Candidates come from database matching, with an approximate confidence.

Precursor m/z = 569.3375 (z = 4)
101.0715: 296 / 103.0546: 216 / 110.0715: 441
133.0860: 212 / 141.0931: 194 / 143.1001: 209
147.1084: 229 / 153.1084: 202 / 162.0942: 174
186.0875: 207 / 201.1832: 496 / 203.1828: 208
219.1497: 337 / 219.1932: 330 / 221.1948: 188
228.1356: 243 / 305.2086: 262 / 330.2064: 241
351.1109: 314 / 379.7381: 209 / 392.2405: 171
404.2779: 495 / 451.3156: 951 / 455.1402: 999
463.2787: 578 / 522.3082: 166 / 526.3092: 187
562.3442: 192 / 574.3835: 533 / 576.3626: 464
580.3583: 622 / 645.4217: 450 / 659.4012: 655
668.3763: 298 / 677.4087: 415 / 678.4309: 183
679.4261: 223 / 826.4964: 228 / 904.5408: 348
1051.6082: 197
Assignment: [iTRAQ8plex]-SALTVQFVQGIFVEK[iTRAQ8plex], probability 99%
Modifications: an iTRAQ 8-plex tag on the N-terminus and an iTRAQ 8-plex tag on K15
Monoisotopic mass: 2273.3245 Da
Mass error: -1.6 ppm
Share of listed intensity explained: 41%
Bond coverage: 10 of 14
Neutral mass: 2273.321 Da
Order taken from the database: V5-Q6, V8-I11
Matched peaks: 451.32 [y1], 659.40 [b4-H2O], 580.36 [y2], 463.28 [b2], 576.36 [b3], 677.41 [b4], 904.54 [b6], 101.07 [imm. Q], 305.21 [cleaved tag], 826.50 [y4], 679.43 [y3], 1051.61 [b7], 562.34 [y2-H2O], 392.24 [b1]

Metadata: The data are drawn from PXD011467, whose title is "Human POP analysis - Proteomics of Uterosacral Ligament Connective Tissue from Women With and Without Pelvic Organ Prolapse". The analysed material came from Homo sapiens. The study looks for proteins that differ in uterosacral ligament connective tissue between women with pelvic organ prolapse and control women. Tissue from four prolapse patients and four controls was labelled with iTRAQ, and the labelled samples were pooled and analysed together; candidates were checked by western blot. Conditions of this sample: material: uterosacral ligament connective tissue. Cleaved with trypsin. Analysis was carried out on Q Exactive.